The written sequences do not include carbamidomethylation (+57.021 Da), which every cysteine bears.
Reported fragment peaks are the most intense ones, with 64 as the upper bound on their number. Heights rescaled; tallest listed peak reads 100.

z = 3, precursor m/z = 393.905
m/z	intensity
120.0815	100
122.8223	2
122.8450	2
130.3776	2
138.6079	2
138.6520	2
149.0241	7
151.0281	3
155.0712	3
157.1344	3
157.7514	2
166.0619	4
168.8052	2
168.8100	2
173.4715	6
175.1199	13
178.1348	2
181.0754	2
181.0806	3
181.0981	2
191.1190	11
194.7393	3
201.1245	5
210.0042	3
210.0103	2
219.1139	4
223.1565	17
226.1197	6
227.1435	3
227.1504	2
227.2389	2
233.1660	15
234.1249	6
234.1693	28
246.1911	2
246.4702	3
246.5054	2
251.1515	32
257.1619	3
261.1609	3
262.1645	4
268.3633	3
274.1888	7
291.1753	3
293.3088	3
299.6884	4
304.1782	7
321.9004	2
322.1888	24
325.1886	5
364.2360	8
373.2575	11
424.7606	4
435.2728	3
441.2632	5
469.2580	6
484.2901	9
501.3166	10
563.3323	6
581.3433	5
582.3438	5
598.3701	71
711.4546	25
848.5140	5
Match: FALHLPQVVR
Confidence in the match: 99%
Calculated monoisotopic mass: 1178.6924 Da; Explained intensity: 71%; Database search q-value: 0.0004; Protein match: Ribonuclease G (rne, Q1PY04); Species: Kuenenia stuttgartiensis
Ions assigned:
120.0815	100	imm. F
122.8223	2	n/a
122.8450	2	n/a
130.3776	2	n/a
138.6079	2	n/a
138.6520	2	n/a
149.0241	7	n/a
151.0281	3	n/a
155.0712	3	n/a
157.1344	3	n/a
157.7514	2	n/a
166.0619	4	n/a
168.8052	2	n/a
168.8100	2	n/a
173.4715	6	n/a
175.1199	13	y1
178.1348	2	n/a
181.0754	2	n/a
181.0806	3	n/a
181.0981	2	n/a
191.1190	11	a2
194.7393	3	n/a
201.1245	5	n/a
210.0042	3	n/a
210.0103	2	n/a
219.1139	4	b2
223.1565	17	LH-CO internal
226.1197	6	PQ internal
227.1435	3	n/a
227.1504	2	n/a
227.2389	2	n/a
233.1660	15	n/a
234.1249	6	n/a
234.1693	28	n/a
246.1911	2	n/a
246.4702	3	n/a
246.5054	2	n/a
251.1515	32	LH internal
257.1619	3	y2-NH3
261.1609	3	n/a
262.1645	4	n/a
268.3633	3	n/a
274.1888	7	y2
291.1753	3	y5-NH3^2
293.3088	3	n/a
299.6884	4	y5^2
304.1782	7	n/a
321.9004	2	n/a
322.1888	24	ALH internal
325.1886	5	PQV internal
364.2360	8	LHL internal
373.2575	11	y3
424.7606	4	y7^2
435.2728	3	ALHL internal
441.2632	5	a4
469.2580	6	b4
484.2901	9	y4-NH3
501.3166	10	y4
563.3323	6	n/a
581.3433	5	y5-NH3
582.3438	5	b5
598.3701	71	y5
711.4546	25	y6
848.5140	5	y7

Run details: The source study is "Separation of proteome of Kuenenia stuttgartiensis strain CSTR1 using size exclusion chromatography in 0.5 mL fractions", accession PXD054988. Taxon: Candidatus Kuenenia stuttgartensis. Conditions of this sample: run type: fraction series; strain: CSTR1; material: cell extract; extract: size exclusion fraction F4 (0.5 mL); fraction: F4. Digestion enzyme: trypsin. Instrument: Orbitrap Fusion (fragmentation by HCD).